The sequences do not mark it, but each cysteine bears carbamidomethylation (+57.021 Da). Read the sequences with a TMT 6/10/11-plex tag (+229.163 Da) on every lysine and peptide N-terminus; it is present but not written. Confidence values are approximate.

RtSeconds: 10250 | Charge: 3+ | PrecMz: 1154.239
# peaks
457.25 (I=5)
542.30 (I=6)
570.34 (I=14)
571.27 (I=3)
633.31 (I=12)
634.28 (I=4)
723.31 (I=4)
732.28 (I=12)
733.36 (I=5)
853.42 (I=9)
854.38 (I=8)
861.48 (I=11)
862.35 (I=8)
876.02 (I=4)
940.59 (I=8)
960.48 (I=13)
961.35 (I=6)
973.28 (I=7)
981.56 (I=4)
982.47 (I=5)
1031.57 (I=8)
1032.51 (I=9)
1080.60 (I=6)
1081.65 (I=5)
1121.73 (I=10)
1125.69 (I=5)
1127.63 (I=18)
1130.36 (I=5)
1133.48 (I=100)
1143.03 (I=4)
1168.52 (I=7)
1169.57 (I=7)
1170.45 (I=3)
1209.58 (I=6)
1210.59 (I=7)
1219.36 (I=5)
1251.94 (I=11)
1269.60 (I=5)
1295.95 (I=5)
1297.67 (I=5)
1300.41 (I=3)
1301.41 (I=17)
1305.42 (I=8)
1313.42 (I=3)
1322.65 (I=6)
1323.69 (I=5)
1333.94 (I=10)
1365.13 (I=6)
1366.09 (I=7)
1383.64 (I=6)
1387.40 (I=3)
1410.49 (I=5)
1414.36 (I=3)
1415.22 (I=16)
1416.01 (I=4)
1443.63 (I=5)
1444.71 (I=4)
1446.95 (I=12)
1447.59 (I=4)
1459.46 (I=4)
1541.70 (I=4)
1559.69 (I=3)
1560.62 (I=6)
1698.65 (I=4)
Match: LNIPADQVELSMGM[Oxidation]SADFQHAVEVGSTNVR
Probability correct: 65%
Next best: LNIPADQVELSM[Oxidation]GMSADFQHAVEVGSTNVR - 35%
Protein match: Pyridoxal phosphate homeostasis protein (PLPBP, O94903)
Location: 212-241
Observed mass: 3459.695 Da
Annotation, assuming the first:
- 457.25: b(2)
- 542.30: a(3)
- 570.34: b(3)
- 571.27: b(3) 13C
- 633.31: y(6)
- 634.28: y(6) 13C
- 732.28: y(7)
- 733.36: y(7) 13C
- 853.42: b(6)
- 861.48: y(8)
- 862.35: y(8) 13C
- 960.48: y(9)
- 961.35: y(9) 13C
- 981.56: b(7)
- 1031.57: y(10)
- 1080.60: b(8)
- 1081.65: b(8) 13C
- 1168.52: y(11)
- 1209.58: b(9)
- 1322.65: b(10)
- 1323.69: b(10) 13C
- 1365.13: b(23)^2
- 1443.63: y(13)
- 1444.71: y(13) 13C
- 1541.70: y(14)-17
- 1559.69: y(29)^2

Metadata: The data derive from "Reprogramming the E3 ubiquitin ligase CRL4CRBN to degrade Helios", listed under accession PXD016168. Sample source (organism): Homo sapiens. The protease used was trypsin. Spectra from Orbitrap Fusion Lumos, fragmentation method CID. MS2 resolution: low (0.5 m/z tolerance).